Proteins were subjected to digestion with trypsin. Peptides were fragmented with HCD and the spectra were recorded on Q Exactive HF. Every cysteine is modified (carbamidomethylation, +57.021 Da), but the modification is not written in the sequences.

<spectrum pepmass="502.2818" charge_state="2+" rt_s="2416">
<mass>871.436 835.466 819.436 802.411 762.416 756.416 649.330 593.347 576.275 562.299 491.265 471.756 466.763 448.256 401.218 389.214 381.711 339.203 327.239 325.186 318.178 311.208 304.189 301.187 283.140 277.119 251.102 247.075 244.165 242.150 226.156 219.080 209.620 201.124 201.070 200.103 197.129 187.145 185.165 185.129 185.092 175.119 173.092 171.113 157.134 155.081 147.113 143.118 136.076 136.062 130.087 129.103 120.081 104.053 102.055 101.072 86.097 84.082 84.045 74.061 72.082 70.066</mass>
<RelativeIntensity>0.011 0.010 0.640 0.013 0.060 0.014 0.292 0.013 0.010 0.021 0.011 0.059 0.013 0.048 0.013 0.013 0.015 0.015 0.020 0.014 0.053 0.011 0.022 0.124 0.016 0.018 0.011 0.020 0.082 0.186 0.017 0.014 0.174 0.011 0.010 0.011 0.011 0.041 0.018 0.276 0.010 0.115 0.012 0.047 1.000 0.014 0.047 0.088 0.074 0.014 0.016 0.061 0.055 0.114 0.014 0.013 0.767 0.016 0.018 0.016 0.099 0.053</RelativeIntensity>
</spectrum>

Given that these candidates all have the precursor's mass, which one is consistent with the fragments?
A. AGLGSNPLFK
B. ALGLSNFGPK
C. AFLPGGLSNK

(B)
Count of matched b and y ions: 5 for A, 12 for B and 2 for C.

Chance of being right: 99%
Fragment matches: 157.134 a2, 86.097 Imm-L/I, 819.436 y8, 649.330 y6, 185.129 b2, 242.150 b3, 301.187 y3, 143.118 internal-LG-CO, 244.165 y2, 129.103 y1-H2O, 762.416 y7, 120.081 Imm-F, 70.066 Imm-P, 448.256 y4, 147.113 y1, 171.113 internal-LG, 562.299 y5, 226.156 y2-H2O, 130.087 y1-NH3, 84.082 Imm-K-NH3, 381.711 y7^2, 155.081 internal-GP, 802.411 y8-NH3, 466.763 y9^2, 401.218 y8-H2O^2, 201.124 internal-LS